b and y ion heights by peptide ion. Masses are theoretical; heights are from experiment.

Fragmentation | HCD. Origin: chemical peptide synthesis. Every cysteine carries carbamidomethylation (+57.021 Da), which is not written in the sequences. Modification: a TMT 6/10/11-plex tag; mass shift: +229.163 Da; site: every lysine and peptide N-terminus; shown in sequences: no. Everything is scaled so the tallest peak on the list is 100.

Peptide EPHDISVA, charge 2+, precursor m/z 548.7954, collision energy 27
189.123 5 y2
276.155 3 y3
354.679 75 b4(2+)
359.213 8 b1
389.239 2 y4
411.221 72 b5(2+)
454.737 100 b6(2+)
504.266 24 y5
593.324 7 b3
708.351 10 b4
738.378 2 y7
821.435 8 b5
908.468 3 b6

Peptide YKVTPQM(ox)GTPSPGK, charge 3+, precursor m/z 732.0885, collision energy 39
265.679 34 y3(2+)
309.195 4 y4(2+)
357.721 3 y5(2+)
375.749 14 b2(2+)
376.276 18 y1
393.234 8 b1
425.284 20 b3(2+)
433.297 19 y2
475.807 50 b4(2+)
524.334 1 b5(2+)
530.350 100 y3
588.363 37 b6(2+)
617.382 24 y4
661.881 5 b7(2+)
690.391 5 b8(2+)
714.435 56 y5
740.915 3 b9(2+)
750.491 12 b2
815.482 2 y6
849.560 9 b3
872.504 5 y7
950.608 12 b4
1175.719 2 b6

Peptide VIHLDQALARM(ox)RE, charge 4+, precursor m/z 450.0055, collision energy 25
290.194 100 b3(2+)
404.250 40 b5(2+)
442.323 100 b2
495.761 40 y8(2+)
503.798 20 b7(2+)
553.275 100 y9(2+)
579.382 40 b3
609.817 80 y10(2+)

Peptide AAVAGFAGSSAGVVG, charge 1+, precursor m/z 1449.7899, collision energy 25
301.207 8 b1
372.244 11 b2
471.313 34 b3
542.350 41 b4
599.371 16 b5
633.320 3 y8
746.440 48 b6
817.477 62 b7
851.426 3 y10
874.498 28 b8
908.447 5 y11
961.530 37 b9
979.484 4 y12
1048.562 32 b10
1119.600 44 b11
1176.621 38 b12
1275.689 99 b13
1374.758 100 b14

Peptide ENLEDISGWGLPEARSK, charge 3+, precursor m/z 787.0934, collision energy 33
345.727 53 y4(2+)
359.213 20 b1
376.276 10 y1
458.774 29 y6(2+)
463.308 12 y2
473.256 12 b2
515.316 7 y7(2+)
543.827 9 y8(2+)
586.340 11 b3
636.867 7 y9(2+)
665.377 13 y10(2+)
690.446 2 y4
708.893 20 y11(2+)
715.382 12 b4
765.435 100 y12(2+)
822.949 24 y13(2+)
830.409 59 b5
887.470 16 y14(2+)
916.541 34 y6
943.493 15 b6
944.012 9 y15(2+)
948.986 5 b15(2+)
992.502 5 b16(2+)
1001.034 18 y16(2+)
1030.525 9 b7
1086.647 9 y8
1087.547 16 b8
1330.648 10 b10
1416.780 5 y11
1443.732 6 b11

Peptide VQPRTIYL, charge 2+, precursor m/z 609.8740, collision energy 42
132.102 18 y1
295.165 23 y2
329.239 44 b1
355.729 32 b4(2+)
457.297 100 b2
462.795 9 b6(2+)
544.327 8 b7(2+)
554.350 4 b3
762.451 21 y6
890.509 12 y7

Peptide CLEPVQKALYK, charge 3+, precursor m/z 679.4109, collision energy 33
376.276 25 y1
390.201 30 b1
503.285 15 b2
539.339 27 y2
540.863 12 y5(2+)
604.892 16 y6(2+)
632.328 70 b3
652.423 22 y3
654.426 4 y7(2+)
657.386 37 b7(2+)
692.905 33 b8(2+)
702.953 100 y8(2+)
723.460 26 y4
729.380 3 b4
749.447 28 b9(2+)
767.474 19 y9(2+)
824.016 21 y10(2+)
828.449 7 b5
830.978 10 b10(2+)
956.507 5 b6
1080.718 3 y5

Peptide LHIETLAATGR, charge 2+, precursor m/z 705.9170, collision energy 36
175.119 40 y1
232.140 7 y2
333.188 8 y3
343.254 100 b1
404.225 11 y4
412.247 31 b5(2+)
468.789 17 b6(2+)
475.262 11 y5
480.313 67 b2
504.308 18 b7(2+)
534.793 20 y10(2+)
539.827 3 b8(2+)
588.346 9 y6
590.350 3 b9(2+)
593.397 24 b3
618.861 3 b10(2+)
689.394 35 y7
722.440 20 b4
818.437 59 y8
823.488 15 b5
931.521 48 y9
936.572 10 b6
1007.609 14 b7
1068.580 62 y10
1078.646 7 b8

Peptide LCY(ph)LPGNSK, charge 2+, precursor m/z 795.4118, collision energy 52
343.254 88 b1
376.276 19 y1
463.308 16 y2
503.285 100 b2
577.351 5 y3
634.372 7 y4
731.425 18 y5
746.315 13 b3
844.509 1 y6
859.399 1 b4

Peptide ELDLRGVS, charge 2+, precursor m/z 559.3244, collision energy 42
106.050 2 y1
205.118 2 y2
359.213 23 b1
418.241 4 y4
428.758 14 b5(2+)
457.269 8 b6(2+)
472.297 13 b2
506.803 3 b7(2+)
531.325 91 y5
587.324 100 b3
646.352 4 y6
700.408 11 b4
759.436 7 y7

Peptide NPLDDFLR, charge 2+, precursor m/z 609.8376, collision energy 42
175.119 88 y1
288.203 9 y2
344.213 100 b1
435.271 98 y3
438.235 1 y7(2+)
441.266 10 b2
550.298 57 y4
554.350 10 b3
665.325 9 y5
669.377 30 b4
778.409 4 y6
784.404 75 b5
875.462 40 y7
931.472 14 b6

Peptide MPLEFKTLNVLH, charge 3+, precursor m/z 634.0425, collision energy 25
156.077 100 y1
269.161 17 y2
766.949 17 b9(2+)
816.483 50 b10(2+)
873.025 83 b11(2+)